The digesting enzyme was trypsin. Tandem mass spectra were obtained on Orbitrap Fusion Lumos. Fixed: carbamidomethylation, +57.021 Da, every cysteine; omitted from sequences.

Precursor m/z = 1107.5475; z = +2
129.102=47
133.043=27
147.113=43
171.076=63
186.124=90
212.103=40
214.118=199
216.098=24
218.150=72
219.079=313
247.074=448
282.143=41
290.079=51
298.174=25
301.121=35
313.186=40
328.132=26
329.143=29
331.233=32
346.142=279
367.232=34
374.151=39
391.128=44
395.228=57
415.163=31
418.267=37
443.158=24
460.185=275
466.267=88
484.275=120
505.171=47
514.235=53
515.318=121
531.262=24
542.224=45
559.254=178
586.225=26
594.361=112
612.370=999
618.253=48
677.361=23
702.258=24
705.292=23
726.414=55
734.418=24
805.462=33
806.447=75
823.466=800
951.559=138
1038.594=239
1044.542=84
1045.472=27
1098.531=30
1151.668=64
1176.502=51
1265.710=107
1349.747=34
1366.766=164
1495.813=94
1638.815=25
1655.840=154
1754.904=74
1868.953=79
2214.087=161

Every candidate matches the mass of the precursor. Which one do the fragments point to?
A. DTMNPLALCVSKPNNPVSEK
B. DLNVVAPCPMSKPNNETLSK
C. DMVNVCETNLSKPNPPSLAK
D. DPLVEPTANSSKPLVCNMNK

C (DMVNVCETNLSKPNPPSLAK). Counting the matched b and y ions gives 1 for A, 1 for B, 22 for C and 1 for D.

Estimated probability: 0.99
Peak annotations:
y1-H2O	129.102
immonium C(cam)	133.043
y1	147.113
internal VN-CO	186.124
internal PN	212.103
internal VN	214.118
internal TN	216.098
y2	218.150
a2	219.079
b2	247.074
internal PPS	282.143
internal CE	290.079
internal PSL	298.174
internal VNV	313.186
b3-H2O	328.132
y3	331.233
b3	346.142
internal NVC	374.151
internal CET	391.128
internal PPSL	395.228
y4	418.267
b4-NH3	443.158
b4	460.185
internal PPSLA	466.267
internal CETN	505.171
y5	515.318
a5	531.262
b5-NH3	542.224
b5	559.254
y6-H2O	594.361
y6	612.370
b6-NH3	702.258
y7	726.414
y8-H2O	805.462
y8-NH3	806.447
y8	823.466
y9	951.559
y10	1038.594
y11	1151.668
b10	1176.502
y12	1265.710
y13-NH3	1349.747
y13	1366.766
y14	1495.813
y15-NH3	1638.815
y15	1655.840
y16	1754.904
y17	1868.953
prec	2214.087